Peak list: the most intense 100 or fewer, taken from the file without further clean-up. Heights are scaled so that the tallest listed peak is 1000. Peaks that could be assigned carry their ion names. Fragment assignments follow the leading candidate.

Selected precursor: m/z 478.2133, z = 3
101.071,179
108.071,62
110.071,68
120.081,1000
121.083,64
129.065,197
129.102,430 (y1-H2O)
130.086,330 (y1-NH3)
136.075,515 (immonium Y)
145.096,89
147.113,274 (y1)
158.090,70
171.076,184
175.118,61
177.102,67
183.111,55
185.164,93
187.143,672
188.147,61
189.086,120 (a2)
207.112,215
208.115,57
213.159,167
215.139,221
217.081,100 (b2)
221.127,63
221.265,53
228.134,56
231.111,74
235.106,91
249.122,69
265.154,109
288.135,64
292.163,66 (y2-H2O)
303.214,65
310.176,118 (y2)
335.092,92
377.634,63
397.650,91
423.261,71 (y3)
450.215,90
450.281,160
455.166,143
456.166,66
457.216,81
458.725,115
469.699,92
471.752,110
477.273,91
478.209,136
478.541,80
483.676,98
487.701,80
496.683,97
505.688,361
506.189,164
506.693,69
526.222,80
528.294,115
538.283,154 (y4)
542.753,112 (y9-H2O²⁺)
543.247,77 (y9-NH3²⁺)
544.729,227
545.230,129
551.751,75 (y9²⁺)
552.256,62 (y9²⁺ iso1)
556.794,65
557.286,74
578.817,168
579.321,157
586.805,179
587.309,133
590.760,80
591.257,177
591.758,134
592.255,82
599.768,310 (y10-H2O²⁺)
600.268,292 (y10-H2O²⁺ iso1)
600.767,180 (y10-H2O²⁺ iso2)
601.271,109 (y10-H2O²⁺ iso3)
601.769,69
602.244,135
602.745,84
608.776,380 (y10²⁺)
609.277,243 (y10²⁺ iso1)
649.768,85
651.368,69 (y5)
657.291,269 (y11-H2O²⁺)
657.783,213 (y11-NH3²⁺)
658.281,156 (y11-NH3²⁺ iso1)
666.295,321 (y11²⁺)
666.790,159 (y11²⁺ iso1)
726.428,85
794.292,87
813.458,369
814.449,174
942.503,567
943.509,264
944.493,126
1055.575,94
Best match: TDNADNLLDLYK with a calcium ion in place of two protons (+37.947 Da) (unlocalised) (probable)
Species: Bacillus atrophaeus | Measured neutral mass: 1431.618 Da

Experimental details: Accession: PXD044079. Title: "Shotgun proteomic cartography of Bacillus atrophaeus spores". The sample was prepared from Bacillus atrophaeus ATCC 9372. Proteolysis: trypsin. The instrument in this experiment was Q Exactive HF.